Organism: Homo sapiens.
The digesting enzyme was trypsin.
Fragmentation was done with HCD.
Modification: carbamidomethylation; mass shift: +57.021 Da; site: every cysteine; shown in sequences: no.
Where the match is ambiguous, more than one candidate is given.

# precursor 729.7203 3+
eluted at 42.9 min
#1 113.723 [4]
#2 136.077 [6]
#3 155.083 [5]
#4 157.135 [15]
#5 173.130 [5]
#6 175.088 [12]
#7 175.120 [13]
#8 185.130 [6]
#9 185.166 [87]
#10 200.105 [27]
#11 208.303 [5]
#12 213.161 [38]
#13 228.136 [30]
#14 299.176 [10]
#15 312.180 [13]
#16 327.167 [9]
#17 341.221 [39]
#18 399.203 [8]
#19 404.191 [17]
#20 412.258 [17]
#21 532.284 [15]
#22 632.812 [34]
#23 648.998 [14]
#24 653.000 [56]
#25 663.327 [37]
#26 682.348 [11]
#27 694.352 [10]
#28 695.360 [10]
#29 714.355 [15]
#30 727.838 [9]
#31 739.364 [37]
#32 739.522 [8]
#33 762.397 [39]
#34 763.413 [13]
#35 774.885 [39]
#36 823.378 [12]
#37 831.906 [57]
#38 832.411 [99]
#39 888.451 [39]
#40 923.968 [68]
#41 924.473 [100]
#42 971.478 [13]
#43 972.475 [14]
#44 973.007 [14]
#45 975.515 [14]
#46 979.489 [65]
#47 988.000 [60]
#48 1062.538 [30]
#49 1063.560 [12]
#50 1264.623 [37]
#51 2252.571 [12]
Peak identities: y(1) +R (175.12), y(3) +ND (404.19), y(4) +K (532.28), y(5) +M (663.33), y(6) +V (762.40), y(8) +NV (975.52), y(9) +S (1062.54), y(10) +W[+15.9949] (1264.62), y(10)^2 (632.81), y(11)^2 +V (682.35), y(12)^2 +N (739.36), y(13)^2 +A (774.89), y(14)^2 +N (831.91), y(15)^2 +L (888.45), y(16)^2 +A (923.97), y(17)^2 +Q (988.00), b(2) +IV (213.16), b(3) +Q (341.22), b(4) +A (412.26), y(17)-NH3^2 (979.49), a(2) (185.17), int. AL-CO (157.14), int. AL (185.13), int. QA (200.11), int. VQ (228.14), int. NANV (399.20), y(14)^2 M+1 (832.41), y(16)^2 M+1 (924.47)
Ranked matches:
1. IVQALNANVW[+15.9949]SNVVMKNDR (0.99)
Modifications: oxidation on W10 | Chemical formula: C94H155N29O29S | Monoisotopic mass: 2186.1266 Da | Source protein: Alpha- and gamma-adaptin-binding protein p34 (AAGAB, Q6PD74) | Location: 162-180 | Species: Homo sapiens | Precursor neutral mass: 2186.139 Da